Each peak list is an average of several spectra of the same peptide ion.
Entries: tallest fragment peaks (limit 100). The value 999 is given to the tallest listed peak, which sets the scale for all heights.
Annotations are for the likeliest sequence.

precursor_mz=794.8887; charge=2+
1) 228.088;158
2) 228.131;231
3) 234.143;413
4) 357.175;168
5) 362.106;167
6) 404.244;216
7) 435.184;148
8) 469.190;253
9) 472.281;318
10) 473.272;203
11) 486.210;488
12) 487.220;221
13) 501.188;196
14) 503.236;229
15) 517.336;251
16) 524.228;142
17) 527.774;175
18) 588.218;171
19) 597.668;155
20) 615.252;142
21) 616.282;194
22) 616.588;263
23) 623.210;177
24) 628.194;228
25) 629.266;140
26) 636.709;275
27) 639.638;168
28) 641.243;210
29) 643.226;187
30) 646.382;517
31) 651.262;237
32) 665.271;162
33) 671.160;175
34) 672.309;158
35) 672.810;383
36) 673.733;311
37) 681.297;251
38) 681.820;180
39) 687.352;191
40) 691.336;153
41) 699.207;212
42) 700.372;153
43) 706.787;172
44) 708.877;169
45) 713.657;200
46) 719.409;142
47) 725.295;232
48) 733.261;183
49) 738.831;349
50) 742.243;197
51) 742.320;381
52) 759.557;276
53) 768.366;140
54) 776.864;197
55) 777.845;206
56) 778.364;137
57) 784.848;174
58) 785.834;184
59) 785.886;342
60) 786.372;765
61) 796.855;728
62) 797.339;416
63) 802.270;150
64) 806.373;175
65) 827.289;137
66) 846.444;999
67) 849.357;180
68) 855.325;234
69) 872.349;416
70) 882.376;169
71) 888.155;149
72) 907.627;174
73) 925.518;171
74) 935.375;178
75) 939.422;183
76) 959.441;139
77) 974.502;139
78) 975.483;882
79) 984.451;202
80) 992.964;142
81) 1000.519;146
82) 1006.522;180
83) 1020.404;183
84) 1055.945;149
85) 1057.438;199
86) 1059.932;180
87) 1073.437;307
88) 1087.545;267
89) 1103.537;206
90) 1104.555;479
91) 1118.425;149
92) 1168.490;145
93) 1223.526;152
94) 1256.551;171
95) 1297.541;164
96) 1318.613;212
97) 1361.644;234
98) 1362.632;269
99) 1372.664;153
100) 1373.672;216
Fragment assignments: b2 228.131, y2 234.143, b3 357.175, y4 404.244, b4-NH3 469.190, b4 486.210, b4 13C 487.220, int NEEQ 501.188, y5 517.336, y6 646.382, y12-H2O++ 672.309, y12-NH3++ 672.810, y12++ 681.297, y7-NH3 700.372, b6-H2O 725.295, prec-H2O++ 785.886, prec-NH3++ 786.372, y8 846.444, b7-NH3 855.325, b7 872.349, y9 975.483, y10 1103.537, b10-NH3 1168.490, b11 1256.551, y12 1361.644, y12 13C 1362.632
Assignment: INEEQEEAELAVSK
Confidence: 99%
Modified residues: none
Monoisotopic mass: 1587.7628 Da
Intensity explained: 37%
Bond coverage: 11 of 13
Residues the ladder does not order: I1-N2, S13-K14

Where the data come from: Sample origin: Zea mays. Peptide fragmentation: CID.